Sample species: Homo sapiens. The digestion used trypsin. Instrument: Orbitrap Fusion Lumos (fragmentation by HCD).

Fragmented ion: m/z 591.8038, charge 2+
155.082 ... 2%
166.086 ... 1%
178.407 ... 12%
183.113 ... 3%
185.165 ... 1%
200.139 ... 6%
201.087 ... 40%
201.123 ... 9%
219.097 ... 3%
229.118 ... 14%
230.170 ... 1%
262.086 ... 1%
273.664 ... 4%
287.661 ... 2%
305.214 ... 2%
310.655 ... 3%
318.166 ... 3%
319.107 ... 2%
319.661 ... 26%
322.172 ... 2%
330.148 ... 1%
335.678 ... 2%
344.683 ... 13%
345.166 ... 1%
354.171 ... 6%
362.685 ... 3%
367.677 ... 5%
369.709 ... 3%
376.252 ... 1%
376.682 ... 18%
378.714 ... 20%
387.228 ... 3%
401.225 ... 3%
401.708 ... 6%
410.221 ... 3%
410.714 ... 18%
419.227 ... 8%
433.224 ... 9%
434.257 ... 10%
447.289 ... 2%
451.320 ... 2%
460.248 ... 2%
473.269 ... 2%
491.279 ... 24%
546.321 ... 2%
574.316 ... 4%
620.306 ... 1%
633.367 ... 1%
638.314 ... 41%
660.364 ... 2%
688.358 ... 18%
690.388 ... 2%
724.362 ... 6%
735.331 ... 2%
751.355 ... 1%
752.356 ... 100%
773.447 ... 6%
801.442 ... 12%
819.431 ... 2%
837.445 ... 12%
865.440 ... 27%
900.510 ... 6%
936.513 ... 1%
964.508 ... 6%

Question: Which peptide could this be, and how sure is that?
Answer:
  [+304.2071]-EGM[+15.9949]NIVEA (99%)

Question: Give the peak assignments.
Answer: 201.087 y2-18; 201.123 VE-28 internal; 219.097 y2; 229.118 VE internal; 262.086 M[+15.9949]N internal; 305.214 cleaved tag; 318.166 y3; 319.107 GM[+15.9949]N internal; 434.257 b1; 473.269 b2-18; 491.279 b2; 574.316 b3-64; 620.306 b3-18; 638.314 b3; 688.358 b4-64; 724.362 a4; 735.331 b4-17; 752.356 b4; 801.442 b5-64; 837.445 a5; 865.440 b5; 900.510 b6-64; 936.513 a6; 964.508 b6

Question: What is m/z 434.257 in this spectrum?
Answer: It is b1 at m/z 434.257: the first residue (E), charge 1+.

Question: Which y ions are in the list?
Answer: y2 and y3.

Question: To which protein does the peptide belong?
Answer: Peptidyl-prolyl cis-trans isomerase A (PPIA, P62937), residues 134 to 141.

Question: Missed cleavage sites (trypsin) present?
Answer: It has none.